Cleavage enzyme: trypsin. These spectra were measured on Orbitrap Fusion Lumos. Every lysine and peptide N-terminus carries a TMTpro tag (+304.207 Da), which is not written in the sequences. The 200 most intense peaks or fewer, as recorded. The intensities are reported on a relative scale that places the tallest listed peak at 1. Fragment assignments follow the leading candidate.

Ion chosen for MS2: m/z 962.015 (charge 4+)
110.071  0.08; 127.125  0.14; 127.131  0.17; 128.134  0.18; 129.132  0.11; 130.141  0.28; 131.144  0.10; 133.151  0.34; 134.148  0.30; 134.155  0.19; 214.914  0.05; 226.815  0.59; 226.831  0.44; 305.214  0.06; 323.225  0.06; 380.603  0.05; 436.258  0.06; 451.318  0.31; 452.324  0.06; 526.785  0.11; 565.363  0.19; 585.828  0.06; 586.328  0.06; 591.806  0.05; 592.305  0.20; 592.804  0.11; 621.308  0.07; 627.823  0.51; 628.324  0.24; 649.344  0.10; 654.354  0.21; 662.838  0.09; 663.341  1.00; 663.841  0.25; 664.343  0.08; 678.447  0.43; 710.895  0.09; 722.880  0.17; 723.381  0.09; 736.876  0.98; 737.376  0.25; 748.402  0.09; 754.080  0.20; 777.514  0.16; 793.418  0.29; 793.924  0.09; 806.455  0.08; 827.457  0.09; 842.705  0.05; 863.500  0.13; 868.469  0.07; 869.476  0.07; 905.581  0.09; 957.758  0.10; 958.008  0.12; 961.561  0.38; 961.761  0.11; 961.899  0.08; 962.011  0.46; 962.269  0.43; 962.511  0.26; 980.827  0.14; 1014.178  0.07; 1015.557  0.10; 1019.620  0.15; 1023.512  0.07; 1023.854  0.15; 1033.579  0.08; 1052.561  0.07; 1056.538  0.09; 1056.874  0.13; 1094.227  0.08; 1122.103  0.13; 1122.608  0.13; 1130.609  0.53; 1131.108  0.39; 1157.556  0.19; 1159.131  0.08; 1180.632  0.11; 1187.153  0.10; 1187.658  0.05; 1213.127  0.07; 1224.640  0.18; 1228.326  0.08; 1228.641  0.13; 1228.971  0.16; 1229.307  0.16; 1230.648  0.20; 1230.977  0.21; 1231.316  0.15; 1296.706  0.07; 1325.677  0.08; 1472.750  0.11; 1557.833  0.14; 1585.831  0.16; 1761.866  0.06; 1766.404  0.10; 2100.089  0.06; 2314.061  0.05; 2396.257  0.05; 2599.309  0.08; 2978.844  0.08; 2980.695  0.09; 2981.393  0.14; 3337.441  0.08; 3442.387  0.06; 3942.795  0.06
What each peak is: 110.071 immonium H; 127.125 tag reporter; 127.131 tag reporter; 128.134 tag reporter; 129.132 tag reporter; 130.141 tag reporter; 131.144 tag reporter; 133.151 tag reporter; 134.148 tag reporter; 134.155 tag reporter; 305.214 intact tag; 451.318 y1; 452.324 y1+i; 526.785 b8²⁺; 565.363 y2; 592.305 b9²⁺; 592.804 b9²⁺+i; 627.823 b10²⁺; 628.324 b10²⁺+i; 663.341 b11²⁺; 663.841 b11²⁺+i; 664.343 b11²⁺+2i; 678.447 y3; 736.876 b12²⁺; 737.376 b12²⁺+i; 754.080 y14³⁺; 777.514 y4; 793.418 b13²⁺; 793.924 b13²⁺+i; 905.581 y5; 957.758 precursor-NH3⁴⁺; 958.008 precursor-NH3⁴⁺+i; 962.011 precursor⁴⁺; 962.269 precursor⁴⁺+i; 980.827 b22³⁺; 1019.620 y6; 1023.512 b23³⁺; 1023.854 b23³⁺+i; 1052.561 b8; 1056.538 b24³⁺; 1056.874 b24³⁺+i; 1094.227 b25³⁺; 1122.103 y14-NH3²⁺; 1122.608 y14-NH3²⁺+i; 1130.609 y14²⁺; 1131.108 y14²⁺+i; 1159.131 b17²⁺; 1187.153 y15²⁺; 1187.658 y15²⁺+i; 1325.677 b11; 1472.750 b12; 1557.833 a13; 1585.831 b13
First choice: RGAFAMGGMAAFIPSKDEEHNNQVLNK
Confidence: 0.99
Other possibilities: n/a
PTMs: only the fixed ones; Formula: C150[13C]21H273N41[15N]6O48S2; Share of listed intensity explained: 63%; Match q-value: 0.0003